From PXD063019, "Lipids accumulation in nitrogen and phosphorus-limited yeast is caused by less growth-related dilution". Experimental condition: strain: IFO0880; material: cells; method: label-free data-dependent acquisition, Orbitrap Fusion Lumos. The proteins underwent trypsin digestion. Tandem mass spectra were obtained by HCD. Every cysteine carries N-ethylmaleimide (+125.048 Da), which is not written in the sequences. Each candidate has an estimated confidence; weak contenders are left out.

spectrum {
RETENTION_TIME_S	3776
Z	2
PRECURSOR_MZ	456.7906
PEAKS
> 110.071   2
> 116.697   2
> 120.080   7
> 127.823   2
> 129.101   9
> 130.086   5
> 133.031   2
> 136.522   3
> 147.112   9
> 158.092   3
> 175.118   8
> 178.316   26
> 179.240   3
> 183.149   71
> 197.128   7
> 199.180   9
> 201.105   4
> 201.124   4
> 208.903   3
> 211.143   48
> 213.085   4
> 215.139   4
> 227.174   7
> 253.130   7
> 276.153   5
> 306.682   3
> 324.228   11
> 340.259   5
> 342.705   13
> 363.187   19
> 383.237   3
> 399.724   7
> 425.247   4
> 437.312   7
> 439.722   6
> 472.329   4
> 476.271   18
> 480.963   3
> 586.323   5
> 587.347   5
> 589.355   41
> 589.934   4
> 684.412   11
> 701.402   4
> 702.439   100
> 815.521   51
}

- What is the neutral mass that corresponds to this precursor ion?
  Subtract 1.00728 from the m/z and multiply the result by 2: 911.567 Da.

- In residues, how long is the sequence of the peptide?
  8 amino acid residues.

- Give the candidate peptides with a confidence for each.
  - PLILLSEK (good)
- PLILISEK (speculative)
Leucine and isoleucine cannot be told apart here.

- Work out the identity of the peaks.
  y1 147.112
y2 276.153
y3 363.187
y4 476.271
y5 589.355
y6 702.439
y7 815.521
b2 211.143
b3 324.228
b4 437.312
y1-H2O 129.101
y1-NH3 130.086
a2 183.149
int(LI-CO) 199.180
int(LS) 201.124
int(LI) 227.174
int(LIL) 340.259

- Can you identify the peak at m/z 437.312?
  The m/z 437.312 peak is b4, meaning the first 4 residues (PLIL), charge 1+.

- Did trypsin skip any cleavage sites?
  None present.

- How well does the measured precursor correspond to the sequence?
  A theoretical m/z of 456.7919 puts the error at -2.8 ppm.